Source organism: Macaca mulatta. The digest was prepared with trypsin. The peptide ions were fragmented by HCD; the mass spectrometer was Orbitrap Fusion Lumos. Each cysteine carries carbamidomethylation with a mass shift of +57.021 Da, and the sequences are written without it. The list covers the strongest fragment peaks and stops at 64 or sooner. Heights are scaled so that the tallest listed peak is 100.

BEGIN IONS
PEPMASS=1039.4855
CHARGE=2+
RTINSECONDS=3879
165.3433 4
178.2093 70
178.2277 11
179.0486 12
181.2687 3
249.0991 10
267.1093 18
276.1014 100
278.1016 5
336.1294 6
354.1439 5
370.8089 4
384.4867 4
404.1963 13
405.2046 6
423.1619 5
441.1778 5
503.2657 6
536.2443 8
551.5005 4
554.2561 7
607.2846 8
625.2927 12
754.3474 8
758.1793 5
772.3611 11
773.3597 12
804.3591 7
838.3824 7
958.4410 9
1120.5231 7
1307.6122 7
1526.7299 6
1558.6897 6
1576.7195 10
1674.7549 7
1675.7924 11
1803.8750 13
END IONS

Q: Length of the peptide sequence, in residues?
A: It contains 18 residues.

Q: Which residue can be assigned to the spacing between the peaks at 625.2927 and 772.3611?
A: Here the gap is 147.0684, a match for phenylalanine (F) with its residue mass of 147.0684.

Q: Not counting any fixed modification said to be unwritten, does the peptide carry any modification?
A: No, none to report.

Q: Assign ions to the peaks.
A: y1 = 179.0486; y2 = 276.1014; y3 = 404.1963; y4 = 503.2657; y10 = 1120.5231; b2 = 267.1093; b3 = 354.1439; b4 = 441.1778; b5 = 554.2561; b6 = 625.2927; b7 = 772.3611; b8 = 958.4410; b2-H2O = 249.0991; b3-H2O = 336.1294; b4-H2O = 423.1619; b5-H2O = 536.2443; b6-H2O = 607.2846; b7-H2O = 754.3474; b14-NH3 = 1558.6897

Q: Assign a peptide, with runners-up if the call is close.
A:
1) EHSSLAFWKTDASDVKPC: near certain

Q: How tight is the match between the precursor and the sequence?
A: That is an error of -0.5 ppm, since the calculated m/z is 1039.4860.